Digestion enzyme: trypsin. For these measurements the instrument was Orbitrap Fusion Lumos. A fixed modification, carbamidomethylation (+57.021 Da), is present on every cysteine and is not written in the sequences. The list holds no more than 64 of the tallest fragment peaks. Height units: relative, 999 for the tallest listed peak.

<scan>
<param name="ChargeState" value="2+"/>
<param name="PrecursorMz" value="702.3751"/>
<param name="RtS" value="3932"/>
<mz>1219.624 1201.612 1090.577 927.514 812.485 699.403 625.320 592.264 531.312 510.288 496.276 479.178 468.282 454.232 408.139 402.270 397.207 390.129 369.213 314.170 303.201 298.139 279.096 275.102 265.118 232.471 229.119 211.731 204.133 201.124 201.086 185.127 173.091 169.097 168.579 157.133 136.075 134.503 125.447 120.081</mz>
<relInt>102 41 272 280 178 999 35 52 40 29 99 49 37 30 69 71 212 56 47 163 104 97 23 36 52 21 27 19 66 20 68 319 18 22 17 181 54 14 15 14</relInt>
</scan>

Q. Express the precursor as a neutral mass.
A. 1402.736 Da, from (m/z − 1.00728) × 2.

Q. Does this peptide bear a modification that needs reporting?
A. The answer is no.

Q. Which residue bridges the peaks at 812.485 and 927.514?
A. Delta = 115.029; match: aspartate (D) (residue mass 115.027).

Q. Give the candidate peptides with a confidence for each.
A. LAEYDIPAEVVGK - 99%

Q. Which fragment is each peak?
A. 204.133 (y2 +GK), 303.201 (y3 +V), 402.270 (y4 +V), 531.312 (y5 +E), 699.403 (y7 +PA), 812.485 (y8 +I), 927.514 (y9 +D), 1090.577 (y10 +Y), 1219.624 (y11 +E), 185.127 (b2 +LA), 314.170 (b3 +E), 592.264 (b5 +YD), 1201.612 (y11-H2O), 157.133 (a2), 169.097 (int(PA)), 173.091 (int(AE-CO)), 201.086 (int(AE)), 201.124 (int(DI-CO)), 229.119 (int(DI)), 279.096 (int(YD)), 298.139 (int(PAE)), 390.129 (int(EYD-H2O)), 397.207 (int(DIPA)), 408.139 (int(EYD)), 479.178 (int(AEYD)), 496.276 (int(PAEVV)), 136.075 (immonium Y)

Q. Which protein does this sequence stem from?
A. Carbamoyl phosphate synthase large chain (carB, P63739), residues 974 to 986.

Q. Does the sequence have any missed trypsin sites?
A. None were missed.

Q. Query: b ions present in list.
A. b2, b3 and b5.

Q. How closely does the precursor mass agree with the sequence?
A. The calculated m/z equals 702.3745; accordingly, the error equals +0.9 ppm.